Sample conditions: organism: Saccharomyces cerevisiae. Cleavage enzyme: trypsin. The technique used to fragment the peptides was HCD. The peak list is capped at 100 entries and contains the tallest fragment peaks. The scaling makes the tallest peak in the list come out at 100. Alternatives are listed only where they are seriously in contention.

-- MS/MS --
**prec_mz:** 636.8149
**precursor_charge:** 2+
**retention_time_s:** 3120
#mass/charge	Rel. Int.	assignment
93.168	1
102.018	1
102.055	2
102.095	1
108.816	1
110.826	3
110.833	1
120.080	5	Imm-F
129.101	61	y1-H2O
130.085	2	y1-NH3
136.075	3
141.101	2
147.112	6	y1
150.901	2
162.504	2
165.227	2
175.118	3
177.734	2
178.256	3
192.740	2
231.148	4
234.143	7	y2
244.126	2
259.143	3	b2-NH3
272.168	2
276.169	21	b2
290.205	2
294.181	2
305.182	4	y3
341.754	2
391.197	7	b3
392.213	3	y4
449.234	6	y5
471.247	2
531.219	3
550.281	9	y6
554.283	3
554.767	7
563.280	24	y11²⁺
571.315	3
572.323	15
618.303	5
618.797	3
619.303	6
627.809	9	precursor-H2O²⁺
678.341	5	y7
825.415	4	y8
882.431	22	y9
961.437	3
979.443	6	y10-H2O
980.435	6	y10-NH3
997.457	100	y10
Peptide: FKN[Deamidated]GFQTGSASK 99%
Monoisotopic mass: 1271.6146 Da | Explained intensity: 76% | Neutral mass: 1271.615 Da | Stretches of unproven order: none